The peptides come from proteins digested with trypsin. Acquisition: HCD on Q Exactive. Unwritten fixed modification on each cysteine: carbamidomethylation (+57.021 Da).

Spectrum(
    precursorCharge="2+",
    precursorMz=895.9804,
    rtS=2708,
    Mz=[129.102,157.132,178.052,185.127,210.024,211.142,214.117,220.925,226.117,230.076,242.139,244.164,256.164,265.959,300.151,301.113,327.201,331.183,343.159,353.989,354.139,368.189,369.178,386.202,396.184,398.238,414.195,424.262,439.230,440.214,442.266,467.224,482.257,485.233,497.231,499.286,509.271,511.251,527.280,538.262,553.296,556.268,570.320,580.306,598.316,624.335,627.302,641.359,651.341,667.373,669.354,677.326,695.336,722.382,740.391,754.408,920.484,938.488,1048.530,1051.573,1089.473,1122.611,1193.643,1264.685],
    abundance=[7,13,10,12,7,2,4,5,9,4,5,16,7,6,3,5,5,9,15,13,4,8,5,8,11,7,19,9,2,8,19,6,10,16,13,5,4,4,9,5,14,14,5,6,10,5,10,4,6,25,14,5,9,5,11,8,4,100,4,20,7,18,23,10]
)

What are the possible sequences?
ALGGDLAAAIPSSPQPTPK
Confidence in the match: 99%

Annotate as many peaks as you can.
129.102 y1-H2O, 157.132 a2, 185.127 b2, 211.142 int IP, 214.117 int AAA, 226.117 int PQ, 230.076 int GGD, 244.164 y2, 256.164 int LAA, 300.151 int DLA, 327.201 y3-H2O, 343.159 int LGGD, 369.178 int PSSP, 386.202 a5, 396.184 b5-H2O, 414.195 b5, 442.266 y4, 497.231 int PSSPQ, 499.286 a6, 509.271 b6-H2O, 527.280 b6, 553.296 y5-NH3, 570.320 y5, 580.306 b7-H2O, 598.316 b7, 624.335 y13-NH3^2+, 641.359 a8, 651.341 b8-H2O, 667.373 y6, 669.354 b8, 722.382 b9-H2O, 740.391 b9, 754.408 y7, 920.484 y9-H2O, 938.488 y9, 1051.573 y10, 1122.611 y11, 1193.643 y12, 1264.685 y13

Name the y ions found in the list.
y2, y4, y5, y6, y7, y9, y10, y11, y12 and y13.